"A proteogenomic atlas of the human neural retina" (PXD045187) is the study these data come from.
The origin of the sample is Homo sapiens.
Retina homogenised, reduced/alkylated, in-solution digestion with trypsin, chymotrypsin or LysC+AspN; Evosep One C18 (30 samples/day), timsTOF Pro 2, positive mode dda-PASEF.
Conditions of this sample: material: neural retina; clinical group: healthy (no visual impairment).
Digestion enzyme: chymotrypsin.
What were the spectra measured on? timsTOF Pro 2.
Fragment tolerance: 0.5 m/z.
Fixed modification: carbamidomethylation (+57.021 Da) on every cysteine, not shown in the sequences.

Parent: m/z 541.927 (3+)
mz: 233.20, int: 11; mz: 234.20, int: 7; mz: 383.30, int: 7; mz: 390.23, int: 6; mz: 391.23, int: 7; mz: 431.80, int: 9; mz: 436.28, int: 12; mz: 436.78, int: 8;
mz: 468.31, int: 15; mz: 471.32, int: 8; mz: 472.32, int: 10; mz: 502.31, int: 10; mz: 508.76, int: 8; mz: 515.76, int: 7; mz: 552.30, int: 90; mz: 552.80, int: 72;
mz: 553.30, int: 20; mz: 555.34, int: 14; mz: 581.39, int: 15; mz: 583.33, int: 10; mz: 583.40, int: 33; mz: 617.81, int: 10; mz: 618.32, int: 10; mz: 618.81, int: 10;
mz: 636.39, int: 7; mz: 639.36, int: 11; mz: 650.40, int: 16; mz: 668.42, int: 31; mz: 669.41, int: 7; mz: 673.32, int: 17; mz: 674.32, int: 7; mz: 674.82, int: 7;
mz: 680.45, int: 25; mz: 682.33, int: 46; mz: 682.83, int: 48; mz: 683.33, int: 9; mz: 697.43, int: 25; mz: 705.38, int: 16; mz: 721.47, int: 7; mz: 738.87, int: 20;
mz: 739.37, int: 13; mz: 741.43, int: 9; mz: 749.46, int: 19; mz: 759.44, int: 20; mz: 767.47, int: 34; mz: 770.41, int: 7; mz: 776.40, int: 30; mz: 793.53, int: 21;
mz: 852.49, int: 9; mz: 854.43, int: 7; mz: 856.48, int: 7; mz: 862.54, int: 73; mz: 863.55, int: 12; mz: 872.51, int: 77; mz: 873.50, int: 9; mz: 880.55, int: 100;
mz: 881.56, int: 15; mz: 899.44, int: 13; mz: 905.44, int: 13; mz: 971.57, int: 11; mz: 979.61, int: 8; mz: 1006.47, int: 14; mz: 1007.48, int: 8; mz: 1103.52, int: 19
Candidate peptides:
1. FIEMPTEAKKDEW (almost certain)
Theoretical neutral mass: 1622.7650 Da | Share of listed intensity explained: 23% | Cleavages seen: 8 of 12 | Source protein: Microtubule-associated protein 2 (MAP2, P11137) | Position in protein: 266-278 | Species: Homo sapiens | Order taken from the database: K9-W13
Fragment assignments:
233.20  a2
390.23  b3
552.30  y9++
617.81  y10++
618.32  b5
682.33  y11++
705.38  y5
738.87  y12++
776.40  y6
905.44  y7
1006.47  y8
1007.48  y8 13C
1103.52  y9